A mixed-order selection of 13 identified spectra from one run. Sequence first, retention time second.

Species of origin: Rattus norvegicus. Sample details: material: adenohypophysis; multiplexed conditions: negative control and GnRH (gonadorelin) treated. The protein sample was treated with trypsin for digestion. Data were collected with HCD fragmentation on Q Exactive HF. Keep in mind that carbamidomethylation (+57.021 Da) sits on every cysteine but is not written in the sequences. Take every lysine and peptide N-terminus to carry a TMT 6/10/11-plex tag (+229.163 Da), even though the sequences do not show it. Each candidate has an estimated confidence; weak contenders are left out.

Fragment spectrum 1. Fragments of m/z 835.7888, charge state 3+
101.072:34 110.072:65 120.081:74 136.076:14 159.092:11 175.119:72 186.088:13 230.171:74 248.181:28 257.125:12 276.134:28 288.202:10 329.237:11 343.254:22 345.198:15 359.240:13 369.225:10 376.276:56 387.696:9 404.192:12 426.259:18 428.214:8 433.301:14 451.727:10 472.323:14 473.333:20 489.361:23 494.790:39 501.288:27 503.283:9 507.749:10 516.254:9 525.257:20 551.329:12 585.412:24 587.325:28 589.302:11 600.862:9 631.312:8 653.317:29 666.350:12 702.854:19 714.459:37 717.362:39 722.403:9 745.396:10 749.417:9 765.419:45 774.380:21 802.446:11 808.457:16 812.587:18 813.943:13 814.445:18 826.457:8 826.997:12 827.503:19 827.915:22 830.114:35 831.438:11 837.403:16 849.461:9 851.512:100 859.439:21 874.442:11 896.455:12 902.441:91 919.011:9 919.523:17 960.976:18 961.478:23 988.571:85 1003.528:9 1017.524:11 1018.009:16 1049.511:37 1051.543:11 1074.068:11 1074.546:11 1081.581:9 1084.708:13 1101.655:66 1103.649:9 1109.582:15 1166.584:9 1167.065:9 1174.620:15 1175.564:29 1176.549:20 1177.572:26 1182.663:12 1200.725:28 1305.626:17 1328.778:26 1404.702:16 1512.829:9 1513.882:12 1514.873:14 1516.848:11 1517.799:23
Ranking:
#1 DGVSEGQFQQVLHHELLAIR | 0.99
Peaks accounted for: {"101.072": "Imm-Q", "110.072": "Imm-H", "120.081": "Imm-F", "175.119": "y(1)", "186.088": "int. GQ", "230.171": "intact tag", "257.125": "int. QQ", "276.134": "int. QF", "288.202": "y(2)", "345.198": "b(1)", "359.240": "y(3)", "404.192": "int. QFQ", "426.259": "y(7)++", "472.323": "y(4)", "494.790": "y(8)++", "501.288": "b(3)", "551.329": "y(9)++", "585.412": "y(5)", "600.862": "y(10)++", "714.459": "y(6)", "717.362": "b(5)", "774.380": "b(6)", "802.446": "y(13)++", "827.915": "b(13)++", "830.114": "prec-NH3+++", "851.512": "y(7)", "896.455": "b(14)++", "902.441": "b(7)", "960.976": "b(15)++", "961.478": "b(15)++ isotope", "988.571": "y(8)", "1017.524": "b(16)++", "1049.511": "b(8)", "1074.068": "b(17)++", "1101.655": "y(9)", "1109.582": "b(18)++", "1177.572": "b(9)", "1200.725": "y(10)", "1305.626": "b(10)", "1328.778": "y(11)", "1404.702": "b(11)", "1517.799": "b(12)"}
RT: 46.9 min

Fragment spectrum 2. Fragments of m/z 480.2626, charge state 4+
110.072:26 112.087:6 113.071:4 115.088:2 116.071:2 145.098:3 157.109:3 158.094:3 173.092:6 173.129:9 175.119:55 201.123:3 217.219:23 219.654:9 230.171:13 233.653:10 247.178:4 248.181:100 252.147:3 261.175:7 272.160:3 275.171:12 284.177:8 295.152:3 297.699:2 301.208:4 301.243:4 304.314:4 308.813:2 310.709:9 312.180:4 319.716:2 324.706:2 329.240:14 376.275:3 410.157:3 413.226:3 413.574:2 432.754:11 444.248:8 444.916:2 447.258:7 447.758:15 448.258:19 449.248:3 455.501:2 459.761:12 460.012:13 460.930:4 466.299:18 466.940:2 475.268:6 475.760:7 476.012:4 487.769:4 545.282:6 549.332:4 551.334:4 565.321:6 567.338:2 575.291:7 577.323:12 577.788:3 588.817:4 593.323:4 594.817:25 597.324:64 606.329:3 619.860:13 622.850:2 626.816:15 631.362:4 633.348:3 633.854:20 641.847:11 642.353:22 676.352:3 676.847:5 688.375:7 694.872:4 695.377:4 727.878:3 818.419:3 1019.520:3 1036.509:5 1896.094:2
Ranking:
#1 VHTVVDRPQPM[+15.9949]THR | 0.99
Peaks accounted for: {"110.072": "Imm-H", "112.087": "Imm-R-NH3", "157.109": "y(1)-H2O", "158.094": "y(1)-NH3", "175.119": "y(1)", "230.171": "intact tag", "233.653": "b(2)++", "275.171": "b(3)-H2O++", "284.177": "b(3)++", "295.152": "y(2)-NH3", "301.243": "a(1)", "312.180": "y(2)", "324.706": "b(4)-H2O++", "329.240": "b(1)", "413.226": "y(3)", "466.299": "b(2)", "475.760": "prec-H2O++++", "476.012": "prec-NH3++++", "549.332": "b(3)-H2O", "594.817": "y(10)-CH4SO++", "622.850": "b(9)-NH3++", "626.816": "y(10)++", "631.362": "b(9)++", "676.352": "y(11)++"}
RT: 11.2 min

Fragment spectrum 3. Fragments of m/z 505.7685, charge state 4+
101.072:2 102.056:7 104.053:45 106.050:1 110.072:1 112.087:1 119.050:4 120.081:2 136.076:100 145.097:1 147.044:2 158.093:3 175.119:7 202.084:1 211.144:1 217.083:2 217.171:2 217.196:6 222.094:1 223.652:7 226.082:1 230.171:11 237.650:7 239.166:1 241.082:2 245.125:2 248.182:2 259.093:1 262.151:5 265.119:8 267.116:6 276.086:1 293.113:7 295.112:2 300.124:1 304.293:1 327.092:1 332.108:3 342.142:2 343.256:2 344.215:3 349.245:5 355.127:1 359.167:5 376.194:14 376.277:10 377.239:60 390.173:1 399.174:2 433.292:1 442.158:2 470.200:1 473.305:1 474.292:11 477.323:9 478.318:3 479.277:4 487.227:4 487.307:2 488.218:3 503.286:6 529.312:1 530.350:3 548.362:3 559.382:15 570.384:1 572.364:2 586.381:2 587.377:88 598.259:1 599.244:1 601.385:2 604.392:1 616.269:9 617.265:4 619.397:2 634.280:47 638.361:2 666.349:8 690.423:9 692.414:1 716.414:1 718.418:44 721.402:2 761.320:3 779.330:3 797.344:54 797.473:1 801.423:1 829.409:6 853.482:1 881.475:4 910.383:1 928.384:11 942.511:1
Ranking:
#1 LCYYIGATDDAATK | 0.99
Peaks accounted for: {"136.076": "Imm-Y", "230.171": "intact tag", "239.166": "y(2)++", "332.108": "int. TDD", "343.256": "b(1)", "376.277": "y(1)", "477.323": "y(2)", "503.286": "b(2)", "530.350": "y(3)-H2O", "548.362": "y(3)", "601.385": "y(4)-H2O", "619.397": "y(4)", "638.361": "a(3)", "666.349": "b(3)", "716.414": "y(5)-H2O", "801.423": "a(4)", "829.409": "b(4)", "942.511": "b(5)"}
Probably co-isolated: FPLMYEENSR [z=3] - y(1) 175.119, y(2) 262.151, y(3) 376.194, b(2) 474.292, b(3) 587.377, y(5) 634.280, b(4) 718.418, y(6) 797.344, b(5) 881.475, y(7) 928.384
RT: 44.5 min

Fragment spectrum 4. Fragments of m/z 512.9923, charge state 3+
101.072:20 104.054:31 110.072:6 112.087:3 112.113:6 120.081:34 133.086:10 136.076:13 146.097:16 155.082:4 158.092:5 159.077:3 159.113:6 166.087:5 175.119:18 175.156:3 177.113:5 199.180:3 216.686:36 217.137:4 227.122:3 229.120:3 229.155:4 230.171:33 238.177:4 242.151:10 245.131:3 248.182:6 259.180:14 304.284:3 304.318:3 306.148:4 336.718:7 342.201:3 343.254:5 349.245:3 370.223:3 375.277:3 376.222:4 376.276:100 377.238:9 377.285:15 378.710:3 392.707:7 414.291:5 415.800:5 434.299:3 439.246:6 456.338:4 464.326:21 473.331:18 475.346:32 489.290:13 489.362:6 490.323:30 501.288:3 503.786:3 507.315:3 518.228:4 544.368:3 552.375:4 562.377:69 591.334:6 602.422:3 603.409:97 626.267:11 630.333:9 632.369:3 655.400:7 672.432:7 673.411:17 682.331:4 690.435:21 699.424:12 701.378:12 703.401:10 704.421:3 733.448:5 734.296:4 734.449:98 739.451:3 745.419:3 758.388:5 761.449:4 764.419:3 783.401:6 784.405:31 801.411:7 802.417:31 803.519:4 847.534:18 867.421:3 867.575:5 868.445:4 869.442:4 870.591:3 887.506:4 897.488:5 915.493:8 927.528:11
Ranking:
#1 FLLMLQSVK | 0.99
Peaks accounted for: {"101.072": "Imm-Q", "104.054": "Imm-M", "120.081": "Imm-F", "217.137": "int. LM-CO", "230.171": "intact tag", "238.177": "y(2)++", "242.151": "int. LQ", "245.131": "int. LM", "336.718": "y(4)-H2O++", "349.245": "a(1)", "376.276": "y(1)", "377.238": "b(1)", "475.346": "y(2)", "490.323": "b(2)", "507.315": "prec-NH3+++", "544.368": "y(3)-H2O", "562.377": "y(3)", "603.409": "b(3)", "672.432": "y(4)-H2O", "673.411": "y(4)-NH3", "690.435": "y(4)", "734.449": "b(4)", "803.519": "y(5)", "847.534": "b(5)"}
RT: 53.8 min

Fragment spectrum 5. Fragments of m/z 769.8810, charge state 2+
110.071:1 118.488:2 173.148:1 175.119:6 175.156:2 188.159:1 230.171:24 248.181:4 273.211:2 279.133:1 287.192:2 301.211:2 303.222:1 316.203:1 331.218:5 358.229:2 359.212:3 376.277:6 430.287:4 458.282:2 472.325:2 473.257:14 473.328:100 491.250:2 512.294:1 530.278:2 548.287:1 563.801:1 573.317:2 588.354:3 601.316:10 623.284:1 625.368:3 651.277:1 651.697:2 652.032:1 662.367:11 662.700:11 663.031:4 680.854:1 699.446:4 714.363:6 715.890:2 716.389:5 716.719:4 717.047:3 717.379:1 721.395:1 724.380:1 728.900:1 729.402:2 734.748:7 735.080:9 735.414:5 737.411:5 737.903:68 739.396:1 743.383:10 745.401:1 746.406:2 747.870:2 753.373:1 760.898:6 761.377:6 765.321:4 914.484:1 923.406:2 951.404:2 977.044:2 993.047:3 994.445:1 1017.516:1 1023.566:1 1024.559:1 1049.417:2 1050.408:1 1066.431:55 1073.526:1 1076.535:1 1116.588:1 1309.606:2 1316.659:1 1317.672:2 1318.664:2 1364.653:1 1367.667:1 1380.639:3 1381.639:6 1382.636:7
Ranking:
#1 TCCNWDPK | 0.99
Peaks accounted for: {"230.171": "intact tag", "303.222": "a(1)", "331.218": "b(1)", "376.277": "y(1)", "473.328": "y(2)", "491.250": "b(2)", "588.354": "y(3)", "623.284": "a(3)", "651.277": "b(3)", "765.321": "b(4)", "923.406": "a(5)", "951.404": "b(5)", "1066.431": "b(6)"}
RT: 27.8 min

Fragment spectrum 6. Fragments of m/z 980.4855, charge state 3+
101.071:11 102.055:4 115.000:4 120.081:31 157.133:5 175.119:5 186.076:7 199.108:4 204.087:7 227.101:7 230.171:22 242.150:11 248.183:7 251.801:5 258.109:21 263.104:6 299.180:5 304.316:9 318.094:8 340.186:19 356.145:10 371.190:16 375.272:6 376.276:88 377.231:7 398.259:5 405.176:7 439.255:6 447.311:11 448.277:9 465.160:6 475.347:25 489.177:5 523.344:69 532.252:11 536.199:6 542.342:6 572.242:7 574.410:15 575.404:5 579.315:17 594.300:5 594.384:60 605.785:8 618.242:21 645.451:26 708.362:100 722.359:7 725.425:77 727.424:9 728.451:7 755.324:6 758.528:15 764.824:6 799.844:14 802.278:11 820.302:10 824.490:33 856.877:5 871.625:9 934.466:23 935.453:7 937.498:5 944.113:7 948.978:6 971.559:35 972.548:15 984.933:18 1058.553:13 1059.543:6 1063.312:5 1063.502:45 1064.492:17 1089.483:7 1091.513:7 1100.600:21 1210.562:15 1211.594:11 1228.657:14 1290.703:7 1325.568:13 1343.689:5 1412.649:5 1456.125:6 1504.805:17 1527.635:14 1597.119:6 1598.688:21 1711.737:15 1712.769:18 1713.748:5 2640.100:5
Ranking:
#1 FAMEPEEFDSDALQEFVMAFK | 0.99
Peaks accounted for: {"101.071": "Imm-Q", "102.055": "Imm-E", "120.081": "Imm-F", "199.108": "int. EP-CO", "227.101": "int. EP", "230.171": "intact tag", "242.150": "int. LQ", "258.109": "int. QE", "263.104": "int. FD", "318.094": "int. DSD", "356.145": "int. EPE", "371.190": "int. LQE", "376.276": "y(1)", "377.231": "b(1)", "405.176": "int. QEF", "448.277": "b(2)", "465.160": "int. FDSD", "523.344": "y(2)", "579.315": "b(3)", "594.384": "y(3)", "618.242": "int. PEEFD", "708.362": "b(4)", "725.425": "y(4)", "824.490": "y(5)", "934.466": "b(6)", "971.559": "y(6)", "1063.502": "b(7)", "1100.600": "y(7)", "1210.562": "b(8)", "1228.657": "y(8)", "1325.568": "b(9)", "1412.649": "b(10)", "1527.635": "b(11)", "1598.688": "b(12)"}
RT: 57.0 min

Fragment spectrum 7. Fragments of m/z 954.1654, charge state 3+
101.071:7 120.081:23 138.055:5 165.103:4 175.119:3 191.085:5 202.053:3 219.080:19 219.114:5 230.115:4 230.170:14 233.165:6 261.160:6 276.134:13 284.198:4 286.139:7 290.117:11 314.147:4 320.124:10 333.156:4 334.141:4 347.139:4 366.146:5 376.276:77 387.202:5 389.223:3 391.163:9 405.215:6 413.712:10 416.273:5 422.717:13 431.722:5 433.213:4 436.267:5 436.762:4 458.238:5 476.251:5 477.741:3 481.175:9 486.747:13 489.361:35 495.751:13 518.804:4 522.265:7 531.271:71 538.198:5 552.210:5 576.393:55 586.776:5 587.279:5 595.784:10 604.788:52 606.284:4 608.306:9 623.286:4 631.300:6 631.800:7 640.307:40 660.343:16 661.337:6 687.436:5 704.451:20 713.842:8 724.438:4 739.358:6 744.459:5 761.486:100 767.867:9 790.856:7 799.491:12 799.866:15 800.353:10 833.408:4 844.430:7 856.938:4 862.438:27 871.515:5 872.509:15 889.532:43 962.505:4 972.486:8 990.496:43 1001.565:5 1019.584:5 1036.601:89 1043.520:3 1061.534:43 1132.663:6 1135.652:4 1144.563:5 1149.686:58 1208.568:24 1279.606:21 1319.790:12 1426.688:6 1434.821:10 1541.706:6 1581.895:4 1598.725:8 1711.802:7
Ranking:
#1 SVDETTQAM[+15.9949]AFDGIIFQGQSLK | 0.99
Peaks accounted for: {"101.071": "Imm-Q", "120.081": "Imm-F", "191.085": "int. AM[+15.9949]-CO", "219.080": "int. AM[+15.9949]", "219.114": "int. AF", "230.115": "int. TQ", "230.170": "intact tag", "233.165": "int. IF-CO", "261.160": "int. IF", "276.134": "int. FQ", "284.198": "int. GII", "286.139": "int. DGI", "290.117": "int. AM[+15.9949]A", "314.147": "int. QGQ", "320.124": "int. FDG", "333.156": "int. FQG", "334.141": "int. AFD", "347.139": "int. QAM[+15.9949]", "366.146": "int. M[+15.9949]AF", "376.276": "y(1)", "391.163": "int. AFDG", "416.273": "b(2)", "433.213": "int. FDGI", "436.267": "y(6)-H2O++", "481.175": "int. M[+15.9949]AFD", "489.361": "y(2)", "518.804": "y(7)++", "576.393": "y(3)", "660.343": "b(4)", "704.451": "y(4)", "844.430": "b(6)-H2O", "862.438": "b(6)", "871.515": "y(6)-H2O", "872.509": "y(6)-NH3", "889.532": "y(6)", "962.505": "a(7)", "972.486": "b(7)-H2O", "990.496": "b(7)", "1019.584": "y(7)-NH3", "1036.601": "y(7)", "1043.520": "b(8)-H2O", "1061.534": "b(8)", "1132.663": "y(8)-NH3", "1144.563": "b(9)-CH4SO", "1149.686": "y(8)", "1208.568": "b(9)", "1279.606": "b(10)", "1319.790": "y(10)", "1426.688": "b(11)", "1434.821": "y(11)", "1541.706": "b(12)", "1581.895": "y(12)", "1598.725": "b(13)", "1711.802": "b(14)"}
RT: 48.8 min

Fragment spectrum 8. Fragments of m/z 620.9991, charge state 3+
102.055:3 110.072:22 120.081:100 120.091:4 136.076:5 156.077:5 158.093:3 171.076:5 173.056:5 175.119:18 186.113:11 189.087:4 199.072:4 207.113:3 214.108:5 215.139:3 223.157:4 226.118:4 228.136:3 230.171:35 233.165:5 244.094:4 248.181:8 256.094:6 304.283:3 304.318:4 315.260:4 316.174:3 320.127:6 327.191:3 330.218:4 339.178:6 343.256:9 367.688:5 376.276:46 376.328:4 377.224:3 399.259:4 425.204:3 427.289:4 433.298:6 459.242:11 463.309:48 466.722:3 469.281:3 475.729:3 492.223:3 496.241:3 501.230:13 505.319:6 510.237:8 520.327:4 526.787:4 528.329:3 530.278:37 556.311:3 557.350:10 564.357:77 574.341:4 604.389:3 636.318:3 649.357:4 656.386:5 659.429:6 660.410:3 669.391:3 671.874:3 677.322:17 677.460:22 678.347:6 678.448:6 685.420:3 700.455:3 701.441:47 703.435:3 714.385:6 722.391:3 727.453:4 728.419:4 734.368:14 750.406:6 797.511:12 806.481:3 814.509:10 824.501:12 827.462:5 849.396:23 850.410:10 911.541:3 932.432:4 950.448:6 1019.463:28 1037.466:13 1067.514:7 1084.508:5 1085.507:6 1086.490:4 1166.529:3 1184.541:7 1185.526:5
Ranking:
#1 GGDAFGDTSFLTSK | 0.99
Peaks accounted for: {"120.081": "Imm-F", "171.076": "int. TS-H2O", "173.056": "int. GD", "189.087": "int. TS", "215.139": "int. LT", "230.171": "intact tag", "244.094": "int. GDA", "320.127": "int. FGD", "330.218": "y(4)-H2O++", "376.276": "y(1)", "459.242": "b(3)", "463.309": "y(2)", "530.278": "b(4)", "564.357": "y(3)", "659.429": "y(4)-H2O", "660.410": "y(4)-NH3", "734.368": "b(6)", "849.396": "b(7)", "911.541": "y(6)", "932.432": "b(8)-H2O", "950.448": "b(8)", "1019.463": "b(9)-H2O", "1037.466": "b(9)", "1166.529": "b(10)-H2O", "1184.541": "b(10)"}
RT: 45.4 min

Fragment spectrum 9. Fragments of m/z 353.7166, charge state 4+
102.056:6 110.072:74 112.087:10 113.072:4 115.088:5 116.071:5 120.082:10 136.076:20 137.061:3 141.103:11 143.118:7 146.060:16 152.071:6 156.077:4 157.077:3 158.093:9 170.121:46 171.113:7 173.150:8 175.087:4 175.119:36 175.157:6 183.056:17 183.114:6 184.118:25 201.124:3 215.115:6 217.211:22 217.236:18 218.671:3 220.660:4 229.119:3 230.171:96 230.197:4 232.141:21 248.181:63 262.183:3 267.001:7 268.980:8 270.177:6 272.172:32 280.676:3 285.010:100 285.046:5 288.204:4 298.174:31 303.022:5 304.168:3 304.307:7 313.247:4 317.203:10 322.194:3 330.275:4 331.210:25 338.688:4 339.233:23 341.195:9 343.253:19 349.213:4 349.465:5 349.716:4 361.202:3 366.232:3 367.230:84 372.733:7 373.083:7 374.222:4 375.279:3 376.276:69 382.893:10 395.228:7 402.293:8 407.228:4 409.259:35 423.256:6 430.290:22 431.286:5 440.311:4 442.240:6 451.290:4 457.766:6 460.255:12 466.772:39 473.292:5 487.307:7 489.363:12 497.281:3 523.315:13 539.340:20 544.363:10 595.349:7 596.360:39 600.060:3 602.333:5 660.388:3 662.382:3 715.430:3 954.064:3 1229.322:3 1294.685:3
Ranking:
#1 HLDKEVGR | 0.99
Peaks accounted for: {"102.056": "Imm-E", "110.072": "Imm-H", "112.087": "Imm-R-NH3", "158.093": "y(1)-NH3", "175.119": "y(1)", "184.118": "b(1)++", "215.115": "y(2)-NH3", "230.171": "intact tag", "232.141": "y(2)", "298.174": "b(3)++", "331.210": "y(3)", "339.233": "a(1)", "349.213": "y(7)+++", "367.230": "b(1)", "409.259": "y(5)++", "442.240": "y(4)-H2O", "457.766": "y(6)-H2O++", "460.255": "y(4)", "466.772": "y(6)++", "523.315": "y(7)++", "602.333": "int. DKE"}
RT: 15.2 min

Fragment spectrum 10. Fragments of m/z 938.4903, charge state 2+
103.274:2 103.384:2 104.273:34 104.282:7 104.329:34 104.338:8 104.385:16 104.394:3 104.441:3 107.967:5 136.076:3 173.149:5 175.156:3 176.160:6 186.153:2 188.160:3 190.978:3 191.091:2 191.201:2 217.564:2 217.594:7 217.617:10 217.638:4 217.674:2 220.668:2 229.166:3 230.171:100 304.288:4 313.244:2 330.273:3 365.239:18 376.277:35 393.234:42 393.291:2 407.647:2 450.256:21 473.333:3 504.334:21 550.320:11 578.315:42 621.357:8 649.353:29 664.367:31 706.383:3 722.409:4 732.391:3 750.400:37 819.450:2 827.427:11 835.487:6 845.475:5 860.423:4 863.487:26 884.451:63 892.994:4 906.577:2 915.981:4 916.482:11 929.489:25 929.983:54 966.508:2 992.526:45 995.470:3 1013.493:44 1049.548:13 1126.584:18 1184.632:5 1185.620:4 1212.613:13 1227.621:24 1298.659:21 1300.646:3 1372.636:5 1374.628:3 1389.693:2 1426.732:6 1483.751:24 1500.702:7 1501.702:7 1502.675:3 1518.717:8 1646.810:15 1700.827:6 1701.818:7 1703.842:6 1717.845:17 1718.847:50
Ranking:
#1 YGQATIEGYCQK | 0.99
Peaks accounted for: {"136.076": "Imm-Y", "230.171": "intact tag", "365.239": "a(1)", "376.277": "y(1)", "393.234": "b(1)", "450.256": "b(2)", "504.334": "y(2)", "550.320": "a(3)", "578.315": "b(3)", "621.357": "a(4)", "649.353": "b(4)", "664.367": "y(3)", "722.409": "a(5)", "732.391": "b(5)-H2O", "750.400": "b(5)", "827.427": "y(4)", "835.487": "a(6)", "845.475": "b(6)-H2O", "863.487": "b(6)", "884.451": "y(5)", "929.489": "prec-H2O++", "929.983": "prec-NH3++", "992.526": "b(7)", "1013.493": "y(6)", "1049.548": "b(8)", "1126.584": "y(7)", "1212.613": "b(9)", "1227.621": "y(8)", "1298.659": "y(9)", "1372.636": "b(10)", "1426.732": "y(10)", "1483.751": "y(11)", "1500.702": "b(11)", "1501.702": "b(11) isotope"}
RT: 31.5 min

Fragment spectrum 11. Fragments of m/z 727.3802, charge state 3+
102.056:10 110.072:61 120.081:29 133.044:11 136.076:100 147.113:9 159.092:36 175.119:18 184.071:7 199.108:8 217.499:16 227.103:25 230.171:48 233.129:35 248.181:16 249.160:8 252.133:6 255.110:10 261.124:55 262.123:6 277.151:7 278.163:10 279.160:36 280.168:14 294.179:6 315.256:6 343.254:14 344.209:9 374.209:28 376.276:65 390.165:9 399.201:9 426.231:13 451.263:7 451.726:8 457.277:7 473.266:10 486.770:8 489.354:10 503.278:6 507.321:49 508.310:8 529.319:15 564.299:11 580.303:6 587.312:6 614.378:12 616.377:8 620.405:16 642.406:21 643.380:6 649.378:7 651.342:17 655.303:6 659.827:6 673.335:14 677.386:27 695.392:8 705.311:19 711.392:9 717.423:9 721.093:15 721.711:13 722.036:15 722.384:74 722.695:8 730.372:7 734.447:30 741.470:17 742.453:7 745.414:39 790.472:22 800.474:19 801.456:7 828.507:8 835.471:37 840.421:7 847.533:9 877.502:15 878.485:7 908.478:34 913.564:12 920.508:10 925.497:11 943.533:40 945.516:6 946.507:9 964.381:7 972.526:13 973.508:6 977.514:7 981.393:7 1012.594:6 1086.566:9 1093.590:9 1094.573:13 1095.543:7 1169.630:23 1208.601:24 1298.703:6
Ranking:
#1 ICLEYWNHLAAELYR | 0.99
Peaks accounted for: {"102.056": "Imm-E", "110.072": "Imm-H", "133.044": "Imm-C(cam)", "136.076": "Imm-Y", "159.092": "Imm-W", "175.119": "y(1)", "230.171": "intact tag", "315.256": "a(1)", "343.254": "b(1)", "451.263": "y(3)", "486.770": "y(8)++", "503.278": "b(2)", "580.303": "y(4)", "616.377": "b(3)", "651.342": "y(5)", "673.335": "b(8)++", "717.423": "a(4)", "721.711": "prec-NH3+++", "722.384": "y(6)", "745.414": "b(4)", "835.471": "y(7)", "908.478": "b(5)", "972.526": "y(8)", "1086.566": "y(9)", "1094.573": "b(6)", "1208.601": "b(7)"}
RT: 51.1 min

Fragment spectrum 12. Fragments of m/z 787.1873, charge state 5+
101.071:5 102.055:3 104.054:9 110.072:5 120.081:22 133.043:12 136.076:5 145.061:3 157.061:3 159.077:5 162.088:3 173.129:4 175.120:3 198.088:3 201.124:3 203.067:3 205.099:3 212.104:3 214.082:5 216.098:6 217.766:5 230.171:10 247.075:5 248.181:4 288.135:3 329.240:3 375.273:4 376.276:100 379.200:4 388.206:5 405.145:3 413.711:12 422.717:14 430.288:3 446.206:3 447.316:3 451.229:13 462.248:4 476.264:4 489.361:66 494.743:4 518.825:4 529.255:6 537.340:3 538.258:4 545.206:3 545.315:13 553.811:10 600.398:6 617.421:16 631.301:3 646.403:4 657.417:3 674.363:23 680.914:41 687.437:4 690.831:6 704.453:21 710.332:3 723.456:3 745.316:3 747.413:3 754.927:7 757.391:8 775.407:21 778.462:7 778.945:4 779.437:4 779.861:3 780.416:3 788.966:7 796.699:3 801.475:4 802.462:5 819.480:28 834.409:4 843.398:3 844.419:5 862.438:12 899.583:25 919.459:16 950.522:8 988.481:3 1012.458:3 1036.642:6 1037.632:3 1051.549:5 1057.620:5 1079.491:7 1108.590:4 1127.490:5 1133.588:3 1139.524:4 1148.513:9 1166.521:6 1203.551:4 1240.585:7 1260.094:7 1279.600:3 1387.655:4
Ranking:
#1 VTDETSGCSLTCAQFHPDGLIFGTGTMDSQIK | 0.99
Peaks accounted for: {"101.071": "Imm-Q", "102.055": "Imm-E", "104.054": "Imm-M", "110.072": "Imm-H", "120.081": "Imm-F", "133.043": "Imm-C(cam)", "145.061": "int. SG", "159.077": "int. GT", "173.129": "int. SL-CO", "198.088": "int. SQ-H2O", "201.124": "int. SL", "203.067": "int. DS", "205.099": "int. FG", "216.098": "int. SQ", "230.171": "intact tag", "247.075": "int. MD", "329.240": "b(1)", "376.276": "y(1)", "405.145": "int. GTMD", "430.288": "b(2)", "446.206": "int. LTCA", "489.361": "y(2)", "545.315": "b(3)", "600.398": "y(3)-NH3", "617.421": "y(3)", "674.363": "b(4)", "704.453": "y(4)", "747.413": "a(5)", "757.391": "b(5)-H2O", "775.407": "b(5)", "801.475": "y(5)-H2O", "819.480": "y(5)", "862.438": "b(6)", "919.459": "b(7)", "950.522": "y(6)", "1012.458": "b(16)++", "1079.491": "b(8)", "1108.590": "y(8)", "1148.513": "b(9)-H2O", "1166.521": "b(9)", "1203.551": "b(20)++", "1260.094": "b(21)++", "1279.600": "b(10)"}
RT: 47.9 min

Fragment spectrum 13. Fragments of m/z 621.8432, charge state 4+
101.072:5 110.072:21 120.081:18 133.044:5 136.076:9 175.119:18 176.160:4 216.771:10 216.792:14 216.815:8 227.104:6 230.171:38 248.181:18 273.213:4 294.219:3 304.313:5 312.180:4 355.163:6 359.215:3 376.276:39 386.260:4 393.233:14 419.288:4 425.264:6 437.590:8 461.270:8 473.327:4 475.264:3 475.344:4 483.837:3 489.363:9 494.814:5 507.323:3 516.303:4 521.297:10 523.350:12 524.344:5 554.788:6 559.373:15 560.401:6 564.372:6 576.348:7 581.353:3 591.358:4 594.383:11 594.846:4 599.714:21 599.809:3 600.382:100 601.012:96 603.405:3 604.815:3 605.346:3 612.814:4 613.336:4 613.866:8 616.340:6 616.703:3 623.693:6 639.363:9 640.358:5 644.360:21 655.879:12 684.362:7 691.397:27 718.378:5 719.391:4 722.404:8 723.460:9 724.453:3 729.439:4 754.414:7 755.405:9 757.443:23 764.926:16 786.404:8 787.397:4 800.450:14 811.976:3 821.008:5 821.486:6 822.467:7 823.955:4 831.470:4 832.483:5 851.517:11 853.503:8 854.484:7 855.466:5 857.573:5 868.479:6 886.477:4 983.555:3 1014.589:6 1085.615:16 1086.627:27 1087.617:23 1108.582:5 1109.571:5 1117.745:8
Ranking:
#1 KIHSQEEAFAVM[+15.9949]DVLHR | 0.99
Peaks accounted for: {"101.072": "Imm-Q", "110.072": "Imm-H", "120.081": "Imm-F", "175.119": "y(1)", "230.171": "intact tag", "294.219": "b(1)++", "312.180": "y(2)", "419.288": "b(3)++", "425.264": "y(3)", "437.590": "b(7)+++", "461.270": "b(8)+++", "591.358": "b(6)++", "639.363": "y(5)", "655.879": "b(7)++", "691.397": "b(8)++", "764.926": "b(9)++", "786.404": "y(6)", "800.450": "b(10)++"}
RT: 32.8 min